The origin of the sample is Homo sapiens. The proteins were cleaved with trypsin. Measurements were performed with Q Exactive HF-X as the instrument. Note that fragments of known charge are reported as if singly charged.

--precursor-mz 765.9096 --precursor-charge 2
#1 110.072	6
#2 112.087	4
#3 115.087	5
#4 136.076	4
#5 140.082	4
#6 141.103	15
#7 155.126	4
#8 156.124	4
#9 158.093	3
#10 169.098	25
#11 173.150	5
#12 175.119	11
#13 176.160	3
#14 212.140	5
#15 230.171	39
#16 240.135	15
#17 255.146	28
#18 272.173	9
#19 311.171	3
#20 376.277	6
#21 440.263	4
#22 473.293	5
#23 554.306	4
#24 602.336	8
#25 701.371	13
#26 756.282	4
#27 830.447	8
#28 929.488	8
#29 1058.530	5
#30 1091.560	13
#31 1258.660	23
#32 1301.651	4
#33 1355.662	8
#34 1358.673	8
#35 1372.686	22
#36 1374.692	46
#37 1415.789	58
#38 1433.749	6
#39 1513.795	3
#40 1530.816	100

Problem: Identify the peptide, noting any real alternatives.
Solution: DK[TMT6plex]EVEFGGPAPR (near certain)

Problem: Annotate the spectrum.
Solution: {"y1 +R": 175.119, "y2 +P": 272.173, "y4 +PA": 440.263, "y6 +GG": 554.306, "y7 +F": 701.371, "y9 +VE": 929.488, "y10 +E": 1058.530, "y11 +K[TMT6plex]": 1415.789, "b2 +DK[TMT6plex]": 473.293, "b3 +E": 602.336, "b5 +VE": 830.447, "b8 +FGG": 1091.560, "y1-NH3": 158.093, "y2-NH3": 255.146, "precursor": 1530.816, "imm. R-NH3": 112.087, "whole tag": 230.171}

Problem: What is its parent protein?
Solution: YLP motif-containing protein 1 (YLPM1, P49750), residues 1856 to 1867.

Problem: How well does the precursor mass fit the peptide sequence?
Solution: Calc. m/z 765.9093, error +0.4 ppm.

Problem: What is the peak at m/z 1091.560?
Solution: The signal at m/z 1091.560 corresponds to b8, namely the first 8 residues (DKEVEFGG), charge 1+.

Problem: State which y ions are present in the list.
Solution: y1, y2, y4, y6, y7, y9, y10 and y11.